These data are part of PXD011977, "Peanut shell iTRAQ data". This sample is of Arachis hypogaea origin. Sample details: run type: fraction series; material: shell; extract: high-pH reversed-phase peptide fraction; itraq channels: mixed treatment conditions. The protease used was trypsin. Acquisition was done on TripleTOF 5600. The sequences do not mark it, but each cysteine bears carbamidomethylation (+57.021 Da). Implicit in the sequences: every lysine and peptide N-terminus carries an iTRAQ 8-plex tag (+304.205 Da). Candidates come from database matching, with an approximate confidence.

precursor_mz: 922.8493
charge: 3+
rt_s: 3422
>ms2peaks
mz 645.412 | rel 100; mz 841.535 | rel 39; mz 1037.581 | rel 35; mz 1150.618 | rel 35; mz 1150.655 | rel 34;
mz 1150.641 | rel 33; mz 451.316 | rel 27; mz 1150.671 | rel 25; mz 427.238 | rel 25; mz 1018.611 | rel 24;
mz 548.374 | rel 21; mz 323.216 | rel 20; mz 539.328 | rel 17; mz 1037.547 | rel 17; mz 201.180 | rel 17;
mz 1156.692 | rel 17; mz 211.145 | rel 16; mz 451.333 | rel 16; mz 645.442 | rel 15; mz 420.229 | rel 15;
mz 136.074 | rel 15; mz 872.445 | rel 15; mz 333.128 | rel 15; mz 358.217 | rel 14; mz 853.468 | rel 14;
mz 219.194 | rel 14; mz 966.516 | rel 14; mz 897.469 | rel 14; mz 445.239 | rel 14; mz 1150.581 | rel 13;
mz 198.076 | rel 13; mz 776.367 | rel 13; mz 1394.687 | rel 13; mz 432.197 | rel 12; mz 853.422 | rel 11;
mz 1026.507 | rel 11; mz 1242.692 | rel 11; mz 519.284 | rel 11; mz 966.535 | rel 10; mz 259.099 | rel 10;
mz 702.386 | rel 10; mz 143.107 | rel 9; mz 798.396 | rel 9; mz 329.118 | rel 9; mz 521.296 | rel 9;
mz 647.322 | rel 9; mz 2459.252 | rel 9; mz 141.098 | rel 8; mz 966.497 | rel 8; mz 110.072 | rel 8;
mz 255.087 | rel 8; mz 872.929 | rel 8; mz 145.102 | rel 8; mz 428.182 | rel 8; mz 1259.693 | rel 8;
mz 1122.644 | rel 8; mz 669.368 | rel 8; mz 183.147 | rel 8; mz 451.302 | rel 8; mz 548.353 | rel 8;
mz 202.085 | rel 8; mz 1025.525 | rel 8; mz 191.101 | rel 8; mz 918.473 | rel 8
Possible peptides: {"N[Deamidated]TFANLALPLFSMAEPVPPK": "65%", "NTFAN[Deamidated]LALPLFSMAEPVPPK": "30%"}
The doubt is over which residue is modified.
Assigned peaks (top candidate): 451.316: y(1)+, 548.374: y(2)+, 645.412: y(3)+, 323.216: y(3)++, 841.535: y(5)+, 1259.693: y(9)+, 521.296: b(2)+, 853.422: b(5)+, 966.516: b(6)+, 1037.547: b(7)+, 1150.641: b(8)+, 1242.692: y(9)-NH3+, 1122.644: a(8)+, 647.322: internal-PLFSMA